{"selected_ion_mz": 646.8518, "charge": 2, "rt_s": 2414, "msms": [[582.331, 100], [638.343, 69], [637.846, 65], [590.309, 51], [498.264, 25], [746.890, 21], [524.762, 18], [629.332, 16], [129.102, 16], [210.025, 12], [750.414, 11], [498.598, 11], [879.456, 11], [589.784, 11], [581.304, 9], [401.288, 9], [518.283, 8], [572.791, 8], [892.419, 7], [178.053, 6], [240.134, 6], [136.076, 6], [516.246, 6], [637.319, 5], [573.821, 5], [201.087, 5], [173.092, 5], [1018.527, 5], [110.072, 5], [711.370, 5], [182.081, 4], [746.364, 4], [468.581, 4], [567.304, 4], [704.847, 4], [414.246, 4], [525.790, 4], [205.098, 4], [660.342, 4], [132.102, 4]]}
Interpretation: EKREGYERLL, very high, 99%
Molecular formula: C56H93N17O18 | Theoretical neutral mass: 1291.6884 Da | Bond coverage: 7 of 9 | Protein match: Ferritin light chain (FTL, P02792) | Position in protein: 58-67 | Species: Homo sapiens | Neutral mass: 1291.689 Da | Peptide ends: one end was not made by the enzyme
Ion assignments:
582.331	y9(2+)
638.343	p-17(2+)
637.846	p-18(2+)
524.762	b8(2+)
750.414	y6
879.456	y7
581.304	b9(2+)
401.288	y3
518.283	y8(2+)
572.791	b9-17(2+)
892.419	b7
240.134	b2-18
136.076	imm(Y)
516.246	b8-17(2+)
573.821	y9-17(2+)
1018.527	y8-17
414.246	b3
132.102	y1

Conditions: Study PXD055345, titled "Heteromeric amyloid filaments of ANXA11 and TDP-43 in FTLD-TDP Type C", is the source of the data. Origin (species): Homo sapiens. Conditions of this sample: material: prefrontal cortex, sarkosyl-insoluble filament extract; clinical group: FTLD-TDP type C; extract: sarkosyl-insoluble, chymotrypsin digest; fraction: 1. The sample was digested using chymotrypsin. The spectra come from Q Exactive Plus, and fragmentation was by HCD.